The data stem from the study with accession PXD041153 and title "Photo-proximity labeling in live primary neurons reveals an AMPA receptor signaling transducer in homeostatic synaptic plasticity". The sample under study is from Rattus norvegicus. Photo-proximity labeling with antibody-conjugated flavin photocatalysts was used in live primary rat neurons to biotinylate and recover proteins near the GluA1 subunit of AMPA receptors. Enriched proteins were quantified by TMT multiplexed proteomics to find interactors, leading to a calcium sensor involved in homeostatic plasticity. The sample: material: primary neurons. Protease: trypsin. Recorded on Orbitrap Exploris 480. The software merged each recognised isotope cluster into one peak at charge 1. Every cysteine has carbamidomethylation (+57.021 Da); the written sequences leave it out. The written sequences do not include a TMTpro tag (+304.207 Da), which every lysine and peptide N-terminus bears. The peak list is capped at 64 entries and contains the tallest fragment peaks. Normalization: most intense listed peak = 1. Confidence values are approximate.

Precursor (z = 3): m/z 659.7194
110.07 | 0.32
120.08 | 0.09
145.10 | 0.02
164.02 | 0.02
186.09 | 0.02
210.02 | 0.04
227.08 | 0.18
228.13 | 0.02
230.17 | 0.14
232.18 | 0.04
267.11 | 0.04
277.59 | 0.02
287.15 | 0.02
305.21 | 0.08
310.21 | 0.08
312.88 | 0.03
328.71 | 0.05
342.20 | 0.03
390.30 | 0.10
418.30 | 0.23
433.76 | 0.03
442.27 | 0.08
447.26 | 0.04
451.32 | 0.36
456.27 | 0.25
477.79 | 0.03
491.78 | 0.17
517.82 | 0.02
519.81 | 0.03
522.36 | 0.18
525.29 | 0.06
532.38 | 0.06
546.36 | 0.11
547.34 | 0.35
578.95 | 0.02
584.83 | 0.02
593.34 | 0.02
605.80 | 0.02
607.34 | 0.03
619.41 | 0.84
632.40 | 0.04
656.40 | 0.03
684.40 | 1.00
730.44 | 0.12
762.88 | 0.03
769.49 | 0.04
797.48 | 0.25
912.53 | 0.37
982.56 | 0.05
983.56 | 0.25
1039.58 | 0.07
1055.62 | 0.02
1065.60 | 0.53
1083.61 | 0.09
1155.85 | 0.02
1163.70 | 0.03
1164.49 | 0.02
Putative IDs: {"IEHLNATFQPAK": "confident, 99%"}
PTMs: only the fixed ones
Matched intensity: 73%
Bonds covered: 10 of 11
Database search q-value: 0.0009
Order taken from the database: F8-Q9
Marked peaks: 451.32 (y_1+); 522.36 (y_2+); 619.41 (y_3+); 310.21 (y_3++); 418.30 (b_1+); 547.34 (b_2+); 684.40 (b_3+); 797.48 (b_4+); 456.27 (b_5++); 982.56 (b_6+); 491.78 (b_6++); 1083.61 (b_7+); 730.44 (y_4-NH3+); 447.26 (b_5-H2O++); 1065.60 (b_7-H2O+); 390.30 (a_1+); 656.40 (a_3+); 769.49 (a_4+); 1055.62 (a_7+); 186.09 (internal NA); 228.13 (internal LN); 267.11 (internal EH); 110.07 (imm H); 120.08 (imm F); 305.21 (whole tag)